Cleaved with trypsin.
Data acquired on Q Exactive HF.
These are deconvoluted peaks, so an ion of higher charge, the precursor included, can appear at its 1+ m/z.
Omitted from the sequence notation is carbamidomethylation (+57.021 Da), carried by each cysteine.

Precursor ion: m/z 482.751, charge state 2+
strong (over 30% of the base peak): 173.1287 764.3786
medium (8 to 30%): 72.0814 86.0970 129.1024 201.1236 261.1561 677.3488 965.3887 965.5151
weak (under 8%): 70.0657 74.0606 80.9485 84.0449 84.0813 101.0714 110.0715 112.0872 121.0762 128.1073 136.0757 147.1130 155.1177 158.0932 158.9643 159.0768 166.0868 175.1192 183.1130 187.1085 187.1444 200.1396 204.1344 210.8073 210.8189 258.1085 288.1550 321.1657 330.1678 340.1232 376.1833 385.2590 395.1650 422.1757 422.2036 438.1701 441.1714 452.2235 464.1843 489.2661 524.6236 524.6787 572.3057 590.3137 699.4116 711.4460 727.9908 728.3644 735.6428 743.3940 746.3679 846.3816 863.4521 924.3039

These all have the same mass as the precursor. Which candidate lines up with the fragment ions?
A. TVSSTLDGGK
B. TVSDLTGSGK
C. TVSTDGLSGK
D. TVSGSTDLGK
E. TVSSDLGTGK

TVSSTLDGGK (A). Ion matches (b and y): 11 for A, 7 for B, 7 for C, 7 for D and 8 for E.

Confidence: 0.99
Interpreted peaks:
ion	m/z
imm(V)	72.08
a1	74.06
imm(K-NH3)	84.08
imm(L/I)	86.10
y1-H2O	129.10
y1	147.11
a2	173.13
b2-H2O	183.11
y2-NH3	187.11
b2	201.12
y2	204.13
y3	261.16
b3	288.16
int TLD	330.17
y4	376.18
y5	489.27
y6-H2O	572.31
y6	590.31
y7	677.35
y8-H2O	746.37
y8	764.38
y9	863.45